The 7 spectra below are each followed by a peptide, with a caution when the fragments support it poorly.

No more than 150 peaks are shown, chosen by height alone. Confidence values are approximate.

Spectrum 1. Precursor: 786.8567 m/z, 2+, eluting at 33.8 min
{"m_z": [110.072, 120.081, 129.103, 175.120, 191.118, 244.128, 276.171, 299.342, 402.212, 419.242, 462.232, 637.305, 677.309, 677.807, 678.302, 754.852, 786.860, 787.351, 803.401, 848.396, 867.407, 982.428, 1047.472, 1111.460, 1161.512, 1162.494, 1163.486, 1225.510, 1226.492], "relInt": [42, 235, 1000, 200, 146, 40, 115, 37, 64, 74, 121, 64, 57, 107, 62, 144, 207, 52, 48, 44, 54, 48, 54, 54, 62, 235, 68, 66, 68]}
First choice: AFKDEDTQ(+0.98)AM(+15.99)PFR
Conf.: fairly high, 95%
Competing matches: none close
Fragment matches:
120.081  imm. F
175.120  y1
191.118  a2
402.212  y3-NH3
419.242  y3
462.232  b4
637.305  y5
677.807  y11++
678.302  y11++ isotope
754.852  p-CH4SO++
803.401  y7-CH4SO
867.407  y7
982.428  y8
1047.472  y9-CH4SO
1111.460  y9
1162.494  y10-CH4SO
1226.492  y10

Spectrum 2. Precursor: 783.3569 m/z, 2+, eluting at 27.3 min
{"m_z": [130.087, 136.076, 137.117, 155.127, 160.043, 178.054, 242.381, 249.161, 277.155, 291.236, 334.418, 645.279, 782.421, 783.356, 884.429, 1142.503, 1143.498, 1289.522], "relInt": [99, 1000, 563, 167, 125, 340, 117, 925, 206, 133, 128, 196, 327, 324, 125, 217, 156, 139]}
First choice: YLM(+15.99)EEDEDAYK(+8.01)K(+8.01)
Conf.: fairly high, 90%
Competing matches: none close
Fragment matches:
136.076  imm. Y
137.117  y1-H2O
155.127  y1
249.161  a2
277.155  b2
291.236  y2
645.279  y10++
783.356  p++
884.429  y7
1142.503  y9
1143.498  y9 isotope

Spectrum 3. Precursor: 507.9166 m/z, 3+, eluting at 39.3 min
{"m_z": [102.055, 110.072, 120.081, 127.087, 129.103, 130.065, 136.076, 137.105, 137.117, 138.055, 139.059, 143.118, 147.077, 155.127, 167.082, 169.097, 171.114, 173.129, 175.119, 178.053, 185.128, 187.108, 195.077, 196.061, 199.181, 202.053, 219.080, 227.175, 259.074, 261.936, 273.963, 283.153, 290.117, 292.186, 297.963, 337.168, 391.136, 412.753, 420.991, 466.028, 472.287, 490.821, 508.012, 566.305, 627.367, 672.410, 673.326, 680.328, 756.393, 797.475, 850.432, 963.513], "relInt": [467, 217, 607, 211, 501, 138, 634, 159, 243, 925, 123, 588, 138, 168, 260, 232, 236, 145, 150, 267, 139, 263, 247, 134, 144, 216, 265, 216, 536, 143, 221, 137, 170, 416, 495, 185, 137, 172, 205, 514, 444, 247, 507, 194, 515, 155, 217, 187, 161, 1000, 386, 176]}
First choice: EM(+15.99)NPALGIDC(+57.02)LHK(+8.01)
Conf.: high, 99%
Competing matches: none close
Fragment matches:
102.055  a1
110.072  imm. H
137.117  y1-H2O
155.127  y1
259.074  b2-H2O
283.153  y4++
292.186  y2
391.136  b3
566.305  y10++
680.328  y5
850.432  y7
963.513  y8

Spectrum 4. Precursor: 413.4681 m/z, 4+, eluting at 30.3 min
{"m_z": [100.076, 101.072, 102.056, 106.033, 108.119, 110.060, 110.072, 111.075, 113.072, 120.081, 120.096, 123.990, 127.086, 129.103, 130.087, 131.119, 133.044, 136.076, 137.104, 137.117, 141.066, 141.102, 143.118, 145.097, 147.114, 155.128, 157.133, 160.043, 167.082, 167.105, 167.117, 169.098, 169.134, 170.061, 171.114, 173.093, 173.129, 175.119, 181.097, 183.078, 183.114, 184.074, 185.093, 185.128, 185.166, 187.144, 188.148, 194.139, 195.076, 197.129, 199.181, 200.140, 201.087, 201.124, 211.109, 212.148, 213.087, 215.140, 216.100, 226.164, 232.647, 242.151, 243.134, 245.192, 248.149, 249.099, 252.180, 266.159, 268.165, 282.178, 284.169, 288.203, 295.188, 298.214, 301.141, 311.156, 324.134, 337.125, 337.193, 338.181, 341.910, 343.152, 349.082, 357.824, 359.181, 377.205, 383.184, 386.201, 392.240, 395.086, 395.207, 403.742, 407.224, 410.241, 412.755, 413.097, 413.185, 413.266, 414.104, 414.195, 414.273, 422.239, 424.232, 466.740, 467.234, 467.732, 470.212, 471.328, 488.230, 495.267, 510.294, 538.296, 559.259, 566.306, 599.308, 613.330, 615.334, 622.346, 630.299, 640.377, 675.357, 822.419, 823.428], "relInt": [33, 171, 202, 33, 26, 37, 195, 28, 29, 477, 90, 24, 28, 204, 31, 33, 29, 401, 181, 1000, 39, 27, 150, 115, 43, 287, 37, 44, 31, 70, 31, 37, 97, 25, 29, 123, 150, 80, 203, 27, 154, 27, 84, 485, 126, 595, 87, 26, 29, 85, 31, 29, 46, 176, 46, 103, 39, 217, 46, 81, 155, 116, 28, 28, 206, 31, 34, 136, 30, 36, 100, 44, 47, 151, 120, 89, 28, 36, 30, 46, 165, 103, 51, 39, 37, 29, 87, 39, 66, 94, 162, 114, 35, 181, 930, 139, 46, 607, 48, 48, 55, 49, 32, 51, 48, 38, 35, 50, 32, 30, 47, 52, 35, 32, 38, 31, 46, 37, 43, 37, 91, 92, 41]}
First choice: TIEK(+8.01)FEK(+8.01)EAAEM(+15.99)GK(+8.01)
Conf.: fairly high, 85%
Competing matches: none close
Fragment matches:
102.056  imm. E
120.081  imm. F
137.117  y1-H2O
155.128  y1
187.144  a2
188.148  a2 isotope
194.139  y2-H2O
197.129  b2-H2O
212.148  y2
215.140  b2
295.188  y3-CH4SO
359.181  y3
470.212  y4-H2O
488.230  y4
495.267  y5-CH4SO
538.296  b9-NH3++
559.259  y5
566.306  y6-CH4SO
630.299  y6

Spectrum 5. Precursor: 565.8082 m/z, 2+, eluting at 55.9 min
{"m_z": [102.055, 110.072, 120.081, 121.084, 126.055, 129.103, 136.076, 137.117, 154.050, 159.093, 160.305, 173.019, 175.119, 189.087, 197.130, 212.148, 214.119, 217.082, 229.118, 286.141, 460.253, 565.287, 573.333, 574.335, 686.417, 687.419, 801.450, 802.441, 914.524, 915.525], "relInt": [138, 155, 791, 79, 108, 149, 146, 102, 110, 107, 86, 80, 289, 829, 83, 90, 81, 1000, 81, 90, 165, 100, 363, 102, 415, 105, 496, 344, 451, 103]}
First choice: SEIDLLD(+57.02)IR
Conf.: medium, 75%
Competing matches: none close
Fragment matches:
102.055  imm. E
175.119  y1
189.087  a2
217.082  b2
229.118  internal ID
286.141  internal LD(+57.02)
460.253  y3
573.333  y4
574.335  y4 isotope
686.417  y5
687.419  y5 isotope
801.450  y6
914.524  y7
915.525  y7 isotope

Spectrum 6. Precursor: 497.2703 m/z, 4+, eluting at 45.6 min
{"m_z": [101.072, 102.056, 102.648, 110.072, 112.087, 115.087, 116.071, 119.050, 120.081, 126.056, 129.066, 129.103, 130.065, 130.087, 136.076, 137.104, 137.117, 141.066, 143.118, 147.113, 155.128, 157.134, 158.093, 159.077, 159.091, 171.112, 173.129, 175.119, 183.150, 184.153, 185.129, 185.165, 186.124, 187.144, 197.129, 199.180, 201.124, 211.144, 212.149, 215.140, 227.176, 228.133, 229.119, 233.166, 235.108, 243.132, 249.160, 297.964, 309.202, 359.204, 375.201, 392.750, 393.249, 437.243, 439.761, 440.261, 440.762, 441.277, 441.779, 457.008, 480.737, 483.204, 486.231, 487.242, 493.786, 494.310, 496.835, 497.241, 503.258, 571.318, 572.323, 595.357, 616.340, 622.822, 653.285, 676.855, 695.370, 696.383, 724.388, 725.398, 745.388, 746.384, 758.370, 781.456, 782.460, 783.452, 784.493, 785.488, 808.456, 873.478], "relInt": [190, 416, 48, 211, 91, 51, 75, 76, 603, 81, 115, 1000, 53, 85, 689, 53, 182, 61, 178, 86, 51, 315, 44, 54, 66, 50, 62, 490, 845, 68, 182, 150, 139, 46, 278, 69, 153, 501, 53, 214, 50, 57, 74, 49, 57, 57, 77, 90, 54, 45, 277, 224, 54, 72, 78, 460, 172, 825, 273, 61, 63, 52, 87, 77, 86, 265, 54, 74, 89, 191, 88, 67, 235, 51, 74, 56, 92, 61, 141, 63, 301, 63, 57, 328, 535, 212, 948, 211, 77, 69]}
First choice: ELLRTQ(+0.98)EELKELQAER
Conf.: fairly high, 85%
Competing matches: none close
Fragment matches:
101.072  imm. Q
102.056  a1
112.087  imm. R-NH3
158.093  y1-NH3
175.119  y1
215.140  a2
243.132  b2
375.201  y3
437.243  y7++
486.231  y4-NH3
493.786  y8++
494.310  b4-H2O
503.258  y4
595.357  b5-H2O
616.340  y5
622.822  y10++
676.855  b11-H2O++
724.388  b6-H2O
725.398  b6-H2O isotope
745.388  y6
873.478  y7

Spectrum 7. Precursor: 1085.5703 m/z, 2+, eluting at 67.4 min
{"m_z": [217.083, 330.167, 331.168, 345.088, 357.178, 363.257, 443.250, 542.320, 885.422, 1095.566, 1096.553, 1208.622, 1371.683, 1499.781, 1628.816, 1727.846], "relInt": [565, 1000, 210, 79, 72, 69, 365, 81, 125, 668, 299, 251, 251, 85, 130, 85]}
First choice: SELLVEQYLPLTEEELEK(+8.01)
Conf.: fairly high, 90%
Competing matches: none close
Fragment matches:
217.083  b2
330.167  b3
331.168  b3 isotope
357.178  internal VEQ
443.250  b4
542.320  b5
885.422  y7
1095.566  y9
1499.781  y12
1628.816  y13

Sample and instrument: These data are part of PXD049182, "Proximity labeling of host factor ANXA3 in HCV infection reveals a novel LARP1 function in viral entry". Experimental condition: organism: Homo sapiens; hepatitis C virus; strain: Huh7.5; material: cell lysate streptavidin pull-down; extract: biotinylated proteins, streptavidin enrichment, in-gel trypsin digest. Enzyme used for proteolysis: trypsin. The measurements used Q Exactive as the mass spectrometer and HCD for fragmentation.